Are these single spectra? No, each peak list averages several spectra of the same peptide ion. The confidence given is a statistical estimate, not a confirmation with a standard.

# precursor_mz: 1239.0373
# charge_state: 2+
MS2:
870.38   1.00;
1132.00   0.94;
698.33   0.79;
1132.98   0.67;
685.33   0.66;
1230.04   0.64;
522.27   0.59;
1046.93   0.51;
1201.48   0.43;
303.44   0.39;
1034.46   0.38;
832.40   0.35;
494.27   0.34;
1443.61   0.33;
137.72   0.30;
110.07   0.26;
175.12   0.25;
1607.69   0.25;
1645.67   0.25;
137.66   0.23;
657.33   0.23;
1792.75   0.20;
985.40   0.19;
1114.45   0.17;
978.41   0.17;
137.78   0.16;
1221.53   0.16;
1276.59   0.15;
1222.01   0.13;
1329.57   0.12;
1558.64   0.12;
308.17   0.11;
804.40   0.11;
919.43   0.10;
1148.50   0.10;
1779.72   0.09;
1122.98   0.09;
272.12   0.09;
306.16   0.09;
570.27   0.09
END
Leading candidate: VDGLHYFSDNKSEDGDQTYMR
ID confidence: 0.99
PTMs: none; Chemical formula: C105H153N29O39S; Matched intensity: 83%; Bond coverage: 17 of 20; Order not shown by the fragments: V1-D2, G15-D16, T18-Y19
Annotation: 110.07 -> Imm-H; 175.12 -> y1; 272.12 -> b3; 306.16 -> y2; 308.17 -> int GLH; 494.27 -> a5; 522.27 -> b5; 570.27 -> y4; 657.33 -> a6; 685.33 -> b6; 698.33 -> y5; 804.40 -> a7; 832.40 -> b7; 870.38 -> y7; 919.43 -> b8; 978.41 -> y16^2+; 985.40 -> y8; 1034.46 -> b9; 1046.93 -> y17^2+; 1114.45 -> y9; 1122.98 -> y19-18^2+; 1132.00 -> y19^2+; 1148.50 -> b10; 1201.48 -> y10; 1230.04 -> precursor-18^2+; 1276.59 -> b11; 1329.57 -> y11; 1443.61 -> y12; 1558.64 -> y13; 1607.69 -> b14; 1645.67 -> y14; 1792.75 -> y15

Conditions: Organism: Escherichia coli. Ion dissociation was performed by HCD.